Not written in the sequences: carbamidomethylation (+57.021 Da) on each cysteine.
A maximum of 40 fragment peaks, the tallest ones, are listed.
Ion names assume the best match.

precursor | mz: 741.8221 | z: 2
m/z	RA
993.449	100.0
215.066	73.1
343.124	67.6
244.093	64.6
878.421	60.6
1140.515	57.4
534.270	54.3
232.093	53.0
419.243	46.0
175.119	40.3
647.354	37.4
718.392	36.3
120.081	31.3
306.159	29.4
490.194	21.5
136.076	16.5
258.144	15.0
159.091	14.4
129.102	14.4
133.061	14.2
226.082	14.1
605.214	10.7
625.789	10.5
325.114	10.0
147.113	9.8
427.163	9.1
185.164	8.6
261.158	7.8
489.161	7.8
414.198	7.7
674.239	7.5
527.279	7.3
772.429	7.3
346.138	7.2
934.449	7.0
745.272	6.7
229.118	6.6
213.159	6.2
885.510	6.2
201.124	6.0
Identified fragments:
ion	m/z
imm(F)	120.081
y1	175.119
LD-28 internal	201.124
b2	215.066
LD internal	229.118
DQ internal	244.093
y2	306.159
b3-18	325.114
b3	343.124
y3	419.243
b4	490.194
y4	534.270
b5	605.214
y10-18(2+)	625.789
y5	647.354
y6	718.392
y7	878.421
y8	993.449
y9	1140.515
Top hit: (ac)-GDQFDCALDLMR
ID confidence: firm, 99%
Mods: acetylation on the N-terminus
Formula: C61H95N17O22S2
From protein: F-actin-capping protein subunit beta (PSYICH_LOCUS14415, A0A9P0GHR2)
Location: 2-13
Neutral mass: 1481.630 Da
Order not fixed by the main ion series: G1-D2

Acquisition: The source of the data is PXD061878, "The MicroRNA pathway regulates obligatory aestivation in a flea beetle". Taxon: Psylliodes chrysocephalus. Sample details: material: whole body, adult females (pool of 4). The peptides result from digestion with trypsin. Recorded with HCD fragmentation (instrument: Q Exactive).